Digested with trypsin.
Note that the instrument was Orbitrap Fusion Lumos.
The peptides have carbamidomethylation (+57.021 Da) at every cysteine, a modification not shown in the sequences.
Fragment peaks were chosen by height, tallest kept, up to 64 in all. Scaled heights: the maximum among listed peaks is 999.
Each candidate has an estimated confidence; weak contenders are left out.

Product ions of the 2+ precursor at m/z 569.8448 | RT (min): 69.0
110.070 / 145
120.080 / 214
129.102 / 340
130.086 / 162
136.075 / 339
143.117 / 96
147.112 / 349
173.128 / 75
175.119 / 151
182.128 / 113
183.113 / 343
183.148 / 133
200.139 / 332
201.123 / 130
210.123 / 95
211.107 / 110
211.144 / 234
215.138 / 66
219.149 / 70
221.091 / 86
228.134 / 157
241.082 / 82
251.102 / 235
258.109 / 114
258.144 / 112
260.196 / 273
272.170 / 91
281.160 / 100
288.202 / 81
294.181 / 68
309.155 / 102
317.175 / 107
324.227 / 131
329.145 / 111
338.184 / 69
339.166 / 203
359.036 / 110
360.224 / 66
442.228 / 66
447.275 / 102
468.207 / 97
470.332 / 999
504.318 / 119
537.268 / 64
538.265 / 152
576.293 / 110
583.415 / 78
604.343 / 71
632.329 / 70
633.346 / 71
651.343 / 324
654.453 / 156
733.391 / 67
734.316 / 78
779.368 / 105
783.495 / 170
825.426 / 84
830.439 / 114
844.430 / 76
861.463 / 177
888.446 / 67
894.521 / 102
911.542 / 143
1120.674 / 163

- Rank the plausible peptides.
  - QVQEAIPIIK	very strong, 99%

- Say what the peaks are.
  y1-H2O+ (129.102); y1-NH3+ (130.086); y1+ (147.112); internal IP-CO (183.148); a2+ (200.139); b2-H2O+ (210.123); b2-NH3+ (211.107); internal IP (211.144); b2+ (228.134); internal QE (258.109); y2+ (260.196); internal IPI (324.227); internal QEA (329.145); b3-H2O+ (338.184); b3-NH3+ (339.166); internal QEAI (442.228); y8-H2O++ (447.275); b4-NH3+ (468.207); y4+ (470.332); b5-H2O+ (538.265); y5+ (583.415); b6-H2O+ (651.343); y6+ (654.453); y7+ (783.495); y8-NH3+ (894.521)

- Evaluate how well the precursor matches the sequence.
  Calculated m/z 569.8452 implies an error of -0.6 ppm.

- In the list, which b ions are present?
  b2.